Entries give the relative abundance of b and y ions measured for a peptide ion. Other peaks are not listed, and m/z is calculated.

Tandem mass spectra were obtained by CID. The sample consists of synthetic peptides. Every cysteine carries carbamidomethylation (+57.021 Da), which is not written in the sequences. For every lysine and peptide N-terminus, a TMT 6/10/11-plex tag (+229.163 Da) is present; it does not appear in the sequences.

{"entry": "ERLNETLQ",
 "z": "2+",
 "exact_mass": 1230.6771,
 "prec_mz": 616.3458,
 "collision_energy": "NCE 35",
 "ions": {"260.160": [7, "y2"],"359.213": [18, "b1"],"361.208": [2, "y3"],"371.724": [10, "b4^2"],"436.245": [20, "b5^2"],"437.243": [6, "y7^2"],"486.769": [67, "b6^2"],"490.251": [9, "y4"],"515.314": [7, "b2"],"543.311": [100, "b7^2"],"604.294": [23, "y5"],"628.398": [3, "b3"],"717.378": [2, "y6"],"742.441": [8, "b4"],"871.484": [11, "b5"],"873.479": [18, "y7"],"972.531": [13, "b6"],"1085.615": [29, "b7"]}}

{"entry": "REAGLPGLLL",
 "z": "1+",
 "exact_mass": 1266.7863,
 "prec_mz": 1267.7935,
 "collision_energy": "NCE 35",
 "ions": {"386.271": [9, "b1"],"512.344": [9, "y5"],"515.314": [8, "b2"],"586.351": [7, "b3"],"625.428": [4, "y6"],"643.372": [17, "b4"],"756.457": [35, "b5"],"853.509": [3, "b6"],"882.529": [4, "y9"],"910.531": [14, "b7"],"1023.615": [31, "b8"],"1136.699": [100, "b9"]}}

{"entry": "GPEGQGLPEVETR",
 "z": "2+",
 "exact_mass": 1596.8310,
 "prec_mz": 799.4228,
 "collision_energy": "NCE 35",
 "ions": {"276.167": [45, "y2"],"287.192": [11, "b1"],"384.244": [3, "b2"],"405.209": [3, "y3"],"504.278": [48, "y4"],"513.287": [49, "b3"],"514.772": [7, "y9^2"],"570.308": [6, "b4"],"633.320": [2, "y5"],"656.331": [4, "y12^2"],"698.367": [23, "b5"],"730.373": [56, "y6"],"755.389": [25, "b6"],"843.457": [7, "y7"],"868.473": [100, "b7"],"900.479": [25, "y8"],"965.525": [2, "b8"],"1028.537": [6, "y9"],"1085.559": [61, "y10"],"1094.568": [51, "b9"],"1193.636": [14, "b10"],"1214.601": [2, "y11"],"1311.654": [23, "y12"],"1322.679": [72, "b11"],"1423.727": [13, "b12"]}}

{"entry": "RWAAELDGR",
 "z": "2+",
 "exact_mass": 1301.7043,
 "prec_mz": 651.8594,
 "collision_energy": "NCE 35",
 "ions": {"230.629": [6, "y4^2"],"232.140": [46, "y2"],"330.669": [4, "y6^2"],"347.167": [1, "y3"],"366.188": [1, "y7^2"],"386.271": [7, "b1"],"422.237": [2, "b5^2"],"459.227": [2, "y8^2"],"460.251": [9, "y4"],"478.779": [1, "b6^2"],"536.293": [17, "b7^2"],"564.804": [6, "b8^2"],"572.351": [3, "b2"],"589.294": [1, "y5"],"660.331": [2, "y6"],"714.425": [3, "b4"],"731.368": [3, "y7"],"843.467": [14, "b5"],"917.448": [13, "y8"],"956.552": [3, "b6"],"1071.578": [100, "b7"],"1128.600": [9, "b8"]}}

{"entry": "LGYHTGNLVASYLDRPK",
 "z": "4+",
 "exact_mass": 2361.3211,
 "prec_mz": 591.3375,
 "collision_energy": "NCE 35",
 "ions": {"237.168": [1, "y2^2"],"315.218": [47, "y3^2"],"343.254": [1, "b1"],"350.703": [27, "b4^2"],"372.732": [3, "y4^2"],"376.276": [10, "y1"],"393.563": [1, "y8^3"],"400.276": [4, "b2"],"401.226": [29, "b5^2"],"429.737": [18, "b6^2"],"464.280": [6, "y10^3"],"473.328": [36, "y2"],"486.759": [46, "b7^2"],"502.294": [1, "y11^3"],"510.806": [12, "y6^2"],"521.302": [6, "y12^3"],"543.301": [54, "b8^2"],"554.322": [26, "y7^2"],"554.984": [23, "y13^3"],"563.339": [36, "b3"],"589.840": [3, "y8^2"],"600.670": [3, "y14^3"],"628.353": [12, "b10^2"],"629.430": [8, "y3"],"630.674": [10, "b15^3"],"639.374": [100, "y9^2"],"655.025": [5, "y15^3"],"663.025": [10, "b16^3"],"671.869": [5, "b11^2"],"674.032": [3, "y16^3"],"695.916": [28, "y10^2"],"700.398": [22, "b4"],"744.457": [10, "y4"],"753.401": [36, "b12^2"],"781.449": [76, "y12^2"],"809.943": [4, "b13^2"],"831.972": [26, "y13^2"],"857.541": [1, "y5"],"858.467": [18, "b6"],"867.457": [6, "b14^2"],"1020.604": [3, "y6"]}}

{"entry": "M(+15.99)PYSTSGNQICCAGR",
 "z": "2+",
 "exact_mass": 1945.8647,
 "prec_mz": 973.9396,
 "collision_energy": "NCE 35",
 "ions": {"303.178": [1, "y3"],"377.206": [23, "b1"],"463.208": [7, "y4"],"489.716": [1, "y8^2"],"612.266": [1, "y11^2"],"623.239": [14, "y5"],"637.322": [6, "b3"],"724.354": [5, "b4"],"736.323": [6, "y6"],"737.314": [4, "y13^2"],"785.840": [30, "y14^2"],"825.401": [5, "b5"],"864.381": [8, "y7"],"912.433": [7, "b6"],"1035.446": [13, "y9"],"1083.498": [3, "b8"],"1122.478": [24, "y10"],"1211.556": [5, "b9"],"1223.526": [17, "y11"],"1310.558": [22, "y12"],"1324.641": [10, "b10"],"1473.621": [3, "y13"],"1484.671": [4, "b11"],"1570.674": [100, "y14"],"1772.760": [2, "b14"]}}